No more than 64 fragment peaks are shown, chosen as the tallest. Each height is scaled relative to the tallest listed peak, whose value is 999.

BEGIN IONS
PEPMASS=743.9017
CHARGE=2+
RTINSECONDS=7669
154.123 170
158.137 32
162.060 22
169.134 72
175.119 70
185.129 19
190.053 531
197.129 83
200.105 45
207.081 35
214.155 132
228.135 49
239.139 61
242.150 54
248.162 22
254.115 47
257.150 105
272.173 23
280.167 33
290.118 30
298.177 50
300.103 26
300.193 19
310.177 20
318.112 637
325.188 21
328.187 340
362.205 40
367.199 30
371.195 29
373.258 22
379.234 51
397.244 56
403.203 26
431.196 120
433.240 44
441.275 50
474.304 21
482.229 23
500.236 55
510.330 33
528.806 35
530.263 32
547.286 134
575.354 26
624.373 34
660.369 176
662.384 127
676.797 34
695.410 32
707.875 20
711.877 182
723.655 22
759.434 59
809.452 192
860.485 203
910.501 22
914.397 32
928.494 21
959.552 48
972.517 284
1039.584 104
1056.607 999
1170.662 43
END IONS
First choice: (ac)-M(ox)QLPVTVLNANTK (confident)
Modified residues: acetylation on the N-terminus and oxidation on M1; Formula: C64H111N17O21S; Theoretical neutral mass: 1485.7861 Da; Mass error: +1.8 ppm; Bonds covered: 11 of 12; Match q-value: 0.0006; Protein: T-complex protein 1 subunit gamma (CHLRE_10g443250v5, A8II42); Residues: 1-13; Protein's organism: Chlamydomonas reinhardtii; Order taken from the database: T12-K13
Labelled peaks: a1 at 162.060; PV-28 internal at 169.134; b1 at 190.053; PV internal at 197.129; QL-28 internal at 214.155; LN internal at 228.135; QL internal at 242.150; y2 at 248.162; b2-64 at 254.115; PVT-18 internal at 280.167; a2 at 290.118; PVT internal at 298.177; b2-18 at 300.103; VTV internal at 300.193; b2 at 318.112; y3 at 362.205; b3-64 at 367.199; PVTV internal at 397.244; a3 at 403.203; b3 at 431.196; y4 at 433.240; PVTVL internal at 510.330; y10^2 at 528.806; y5-17 at 530.263; y5 at 547.286; PVTVLN internal at 624.373; y6 at 660.369; y7 at 759.434; y8 at 860.485; y9 at 959.552; y10-17 at 1039.584; y10 at 1056.607

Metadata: The sample is from Chlamydomonas reinhardtii. The study maps in vivo protease substrates of the two metacaspases (type I and type II) of the green alga Chlamydomonas reinhardtii under standard conditions and salt stress. Wild type and each metacaspase mutant were differentially labelled at protein N-termini, mixed 1:1, and N-terminal peptides enriched, giving four mixed samples (two mutants by two conditions). Proteolytic enzyme: trypsin. Acquisition was done on Q Exactive HF.